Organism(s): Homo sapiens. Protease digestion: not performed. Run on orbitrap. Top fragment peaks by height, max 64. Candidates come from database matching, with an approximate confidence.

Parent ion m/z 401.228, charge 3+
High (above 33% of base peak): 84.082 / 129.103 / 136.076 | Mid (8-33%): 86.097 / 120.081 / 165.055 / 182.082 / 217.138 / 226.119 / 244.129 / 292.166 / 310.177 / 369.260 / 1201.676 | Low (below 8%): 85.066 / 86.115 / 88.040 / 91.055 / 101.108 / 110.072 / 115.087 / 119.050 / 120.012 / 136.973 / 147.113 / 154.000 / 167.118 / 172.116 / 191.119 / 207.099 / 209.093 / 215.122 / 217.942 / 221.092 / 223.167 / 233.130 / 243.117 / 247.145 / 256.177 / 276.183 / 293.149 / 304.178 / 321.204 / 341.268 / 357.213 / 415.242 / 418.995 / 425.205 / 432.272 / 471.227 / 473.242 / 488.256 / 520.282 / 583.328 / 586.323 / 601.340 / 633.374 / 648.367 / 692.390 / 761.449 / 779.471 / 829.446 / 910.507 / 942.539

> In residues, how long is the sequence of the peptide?
Peptide length = 9 residues.

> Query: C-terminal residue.
Y, tyrosine.

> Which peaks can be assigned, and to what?
182.082 y1 +Y, 310.177 y2 +K, 473.242 y3 +Y, 586.323 y4 +L, 829.446 y6 +DK, 942.539 y7 +I, 488.256 b4, 292.166 y2-H2O, 293.149 y2-NH3, 243.117 b2-NH3, 471.227 b4-NH3, 101.108 a1, 601.340 p^2+, 1201.676 p, 357.213 internal IDK, 520.282 internal DKLY, 84.082 Imm-K-NH3, 86.097 Imm-L/I, 88.040 Imm-D, 136.076 Imm-Y

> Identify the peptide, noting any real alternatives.
KMIDKLYKY
Certainty: confident, 99%
Close rivals: none in contention

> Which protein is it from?
Calmodulin-regulated spectrin-associated protein 1 (CAMSAP1, Q5T5Y3), residues 1550 to 1558.

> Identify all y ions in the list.
y1, y2, y3, y4, y6 and y7.

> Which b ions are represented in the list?
b4.